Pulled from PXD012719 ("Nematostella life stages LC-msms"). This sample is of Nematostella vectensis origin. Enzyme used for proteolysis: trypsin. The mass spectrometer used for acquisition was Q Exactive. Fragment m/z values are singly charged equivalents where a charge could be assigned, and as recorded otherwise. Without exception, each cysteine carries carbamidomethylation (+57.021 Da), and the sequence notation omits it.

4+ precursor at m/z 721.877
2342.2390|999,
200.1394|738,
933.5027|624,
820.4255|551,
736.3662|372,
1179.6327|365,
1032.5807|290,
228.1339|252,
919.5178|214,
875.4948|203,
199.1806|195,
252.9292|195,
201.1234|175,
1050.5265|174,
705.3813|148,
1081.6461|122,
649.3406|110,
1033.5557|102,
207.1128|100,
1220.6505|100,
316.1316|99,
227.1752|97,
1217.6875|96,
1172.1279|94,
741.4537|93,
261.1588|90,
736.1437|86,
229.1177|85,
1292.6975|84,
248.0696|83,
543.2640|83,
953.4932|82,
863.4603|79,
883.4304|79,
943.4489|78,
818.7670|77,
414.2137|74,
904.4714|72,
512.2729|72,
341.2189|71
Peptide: NLWEPYYKDAQAIIFVIDSSDKLR (90%)
Modified residues: none
Backbone bonds with an ion: 9 of 23
Species: Nematostella vectensis
Neutral mass: 2883.479 Da
Stretches of unproven order: N1-L2, P5-I13, S19-R24
Ion assignments: internal-II-CO (199.1806); a2 (200.1394); internal-ID-CO (201.1234); internal-II (227.1752); b2 (228.1339); internal-ID (229.1177); internal-IF (261.1588); internal-WE (316.1316); b3 (414.2137); b4 (543.2640); y6 (705.3813); y7 (820.4255); y8 (933.5027); y9 (1032.5807); y10 (1179.6327); y11 (1292.6975); y20 (2342.2390)